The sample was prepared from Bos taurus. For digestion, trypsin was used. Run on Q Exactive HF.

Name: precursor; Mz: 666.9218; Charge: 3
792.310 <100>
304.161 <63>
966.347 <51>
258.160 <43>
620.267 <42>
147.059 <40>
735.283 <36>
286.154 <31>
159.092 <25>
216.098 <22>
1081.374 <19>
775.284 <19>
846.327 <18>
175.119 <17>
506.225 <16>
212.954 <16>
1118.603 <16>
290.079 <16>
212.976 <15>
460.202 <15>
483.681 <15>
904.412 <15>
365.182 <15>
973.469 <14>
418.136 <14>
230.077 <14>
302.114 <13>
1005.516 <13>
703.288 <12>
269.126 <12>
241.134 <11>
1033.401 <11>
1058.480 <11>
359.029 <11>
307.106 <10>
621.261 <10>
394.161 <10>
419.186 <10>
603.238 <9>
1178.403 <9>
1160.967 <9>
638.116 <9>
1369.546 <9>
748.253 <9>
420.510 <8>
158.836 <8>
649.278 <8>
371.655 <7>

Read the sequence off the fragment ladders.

For precursor m/z 666.9218 and charge 3+: neutral mass 1997.744 Da.

The y-ion series, read from the C-terminus, with a start of 19.018 (water plus a proton):
y1 175.119: +156.101 = R
y2 304.161: +129.042 = E
y3 419.186: +115.025 = D
y4 506.225: +87.039 = S
y5 620.267: +114.042 = N
y6 735.283: +115.016 = D
y7 792.310: +57.027 = G
y8 966.347: +174.037 = C(+71.04)
y9 1081.374: +115.027 = D
Taking the last y ion from MH+ leaves 917.38 = an unassigned stretch

b ladder, starting at 1.007 for a proton, read from the N-terminus:
b2 286.154: +285.147 = a gap that fits E + R, or V + W (order open)
b3 460.202: +174.048 = C(+71.04)
b5 703.288: +243.086 = a gap that fits D + Q, or E + N, or G + W (order open)
b(n) 1033.401: +330.113 = an unassigned stretch

From b 703.288, y 1081.374 and the neutral mass: 215.10 = a gap that fits N + T, or Q + S (order open)

Reading, N- to C-terminus: [285.147 Da]C[+71.0371][243.086 Da][215.10 Da]DC[+71.0371]GDNSDER (unresolved stretches are given as masses).

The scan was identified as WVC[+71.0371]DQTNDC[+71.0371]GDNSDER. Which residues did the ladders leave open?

Gap 285.147 -> WV (285.148)
Gap 243.086 -> DQ (243.086)
Gap 215.10 -> TN (215.091)
Peptide mass: 1997.748 Da (calculated).

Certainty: confident, 99%
Fragment matches:
792.310 → y7
304.161 → y2
966.347 → y8
258.160 → a2
620.267 → y5
735.283 → y6
286.154 → b2
159.092 → imm. W
216.098 → TN internal
1081.374 → y9
775.284 → y7-NH3
175.119 → y1
506.225 → y4
290.079 → C[+71.0371]D internal
460.202 → b3
483.681 → y8 2+
418.136 → C[+71.0371]DQ internal
230.077 → ND internal
703.288 → b5
1033.401 → b8
419.186 → y3
603.238 → y5-NH3
1178.403 → y10-NH3